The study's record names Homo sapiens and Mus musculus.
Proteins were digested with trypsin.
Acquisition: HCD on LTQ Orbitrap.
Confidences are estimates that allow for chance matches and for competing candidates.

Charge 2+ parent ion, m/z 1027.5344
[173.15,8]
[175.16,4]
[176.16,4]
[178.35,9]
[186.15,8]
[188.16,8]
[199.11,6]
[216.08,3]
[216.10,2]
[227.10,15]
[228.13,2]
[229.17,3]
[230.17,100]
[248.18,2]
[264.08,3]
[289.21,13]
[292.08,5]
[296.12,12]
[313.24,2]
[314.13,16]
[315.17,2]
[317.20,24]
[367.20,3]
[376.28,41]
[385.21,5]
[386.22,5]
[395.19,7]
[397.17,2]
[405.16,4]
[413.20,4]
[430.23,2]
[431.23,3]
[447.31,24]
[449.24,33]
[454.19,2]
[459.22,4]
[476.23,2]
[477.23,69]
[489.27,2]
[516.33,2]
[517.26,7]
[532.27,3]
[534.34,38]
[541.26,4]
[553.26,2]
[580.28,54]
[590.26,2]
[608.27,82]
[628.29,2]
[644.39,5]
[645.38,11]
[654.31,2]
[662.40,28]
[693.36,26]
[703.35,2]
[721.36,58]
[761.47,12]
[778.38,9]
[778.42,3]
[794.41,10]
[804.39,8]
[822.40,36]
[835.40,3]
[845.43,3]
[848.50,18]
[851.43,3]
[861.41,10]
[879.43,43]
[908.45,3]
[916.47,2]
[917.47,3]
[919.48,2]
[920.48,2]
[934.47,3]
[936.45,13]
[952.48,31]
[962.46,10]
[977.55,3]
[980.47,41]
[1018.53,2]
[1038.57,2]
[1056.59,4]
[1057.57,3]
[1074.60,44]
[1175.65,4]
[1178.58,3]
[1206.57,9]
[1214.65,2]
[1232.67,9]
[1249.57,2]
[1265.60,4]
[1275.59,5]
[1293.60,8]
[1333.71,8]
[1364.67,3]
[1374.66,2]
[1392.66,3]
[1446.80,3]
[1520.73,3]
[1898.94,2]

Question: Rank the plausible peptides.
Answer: (tmt)-SC(cam)MLTGTPESVQSAK(tmt) (99%)

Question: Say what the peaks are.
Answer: [(376.28, "y1"), (447.31, "y2"), (534.34, "y3"), (662.40, "y4"), (761.47, "y5"), (848.50, "y6"), (977.55, "y7"), (1074.60, "y8"), (1175.65, "y9"), (1232.67, "y10"), (1333.71, "y11"), (1446.80, "y12"), (317.20, "b1"), (477.23, "b2"), (608.27, "b3"), (721.36, "b4"), (822.40, "b5"), (879.43, "b6"), (980.47, "b7"), (1206.57, "b9"), (1293.60, "b10"), (1392.66, "b11"), (1520.73, "b12"), (516.33, "y3-H2O"), (644.39, "y4-H2O"), (645.38, "y4-NH3"), (1056.59, "y8-H2O"), (1057.57, "y8-NH3"), (1214.65, "y10-H2O"), (459.22, "b2-H2O"), (590.26, "b3-H2O"), (703.35, "b4-H2O"), (804.39, "b5-H2O"), (861.41, "b6-H2O"), (962.46, "b7-H2O"), (1275.59, "b10-H2O"), (1374.66, "b11-H2O"), (289.21, "a1"), (449.24, "a2"), (580.28, "a3"), (693.36, "a4"), (794.41, "a5"), (851.43, "a6"), (952.48, "a7"), (1178.58, "a9"), (1265.60, "a10"), (1364.67, "a11"), (1018.53, "prec-H2O^2"), (199.11, "int. TP"), (216.10, "int. QS"), (227.10, "int. PE"), (228.13, "int. VQ"), (264.08, "int. C(cam)M-CO"), (292.08, "int. C(cam)M"), (296.12, "int. PES-H2O"), (314.13, "int. PES"), (315.17, "int. SVQ"), (405.16, "int. C(cam)ML"), (413.20, "int. PESV"), (541.26, "int. PESVQ"), (628.29, "int. PESVQS"), (230.17, "tag ion")]